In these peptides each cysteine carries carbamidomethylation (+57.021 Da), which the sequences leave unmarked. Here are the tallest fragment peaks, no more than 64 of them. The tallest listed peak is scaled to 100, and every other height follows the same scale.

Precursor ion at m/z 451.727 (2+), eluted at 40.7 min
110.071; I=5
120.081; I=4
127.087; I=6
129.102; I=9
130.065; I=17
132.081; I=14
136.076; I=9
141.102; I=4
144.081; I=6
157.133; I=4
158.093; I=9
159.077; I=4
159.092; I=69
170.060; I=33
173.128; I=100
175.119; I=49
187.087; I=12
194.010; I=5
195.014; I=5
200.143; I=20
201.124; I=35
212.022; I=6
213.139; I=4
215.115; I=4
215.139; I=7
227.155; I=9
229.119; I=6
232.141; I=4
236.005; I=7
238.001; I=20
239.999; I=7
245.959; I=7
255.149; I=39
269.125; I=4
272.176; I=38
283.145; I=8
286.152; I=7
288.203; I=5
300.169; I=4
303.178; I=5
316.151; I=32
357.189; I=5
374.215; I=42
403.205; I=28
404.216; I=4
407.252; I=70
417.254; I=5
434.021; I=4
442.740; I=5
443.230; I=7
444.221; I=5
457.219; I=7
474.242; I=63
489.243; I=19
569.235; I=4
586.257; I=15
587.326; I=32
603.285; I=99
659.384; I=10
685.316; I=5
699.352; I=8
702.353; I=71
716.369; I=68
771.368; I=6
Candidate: WLNDAQR, probability 0.99
Chemical formula: C39H59N13O12 | Calculated monoisotopic mass: 901.4406 Da | Bonds covered: 6 of 6 | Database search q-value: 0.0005 | Protein: Pyridoxine 5'-phosphate oxidase (pdxH, P9WIJ1) | Neutral mass: 901.439 Da | Residues the ladder does not order: none
Interpreted peaks:
* 158.093 = y1-NH3
* 159.092 = immonium W
* 175.119 = y1
* 272.176 = a2
* 286.152 = y2-NH3
* 300.169 = b2
* 303.178 = y2
* 357.189 = y3-NH3
* 374.215 = y3
* 489.243 = y4
* 586.257 = y5-NH3
* 603.285 = y5
* 716.369 = y6
Probable second peptide in the scan: SLDIAGNGR, 2+, precursor 451.74. Ions: b2 201.124, y2 232.141, b3 316.151, y4 403.205, y5 474.242, y6 587.326, y7 702.353

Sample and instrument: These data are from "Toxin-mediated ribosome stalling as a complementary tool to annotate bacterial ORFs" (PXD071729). The sample analysed here came from Mycobacterium tuberculosis H37Rv. Digested with trypsin. The instrument was Orbitrap Eclipse.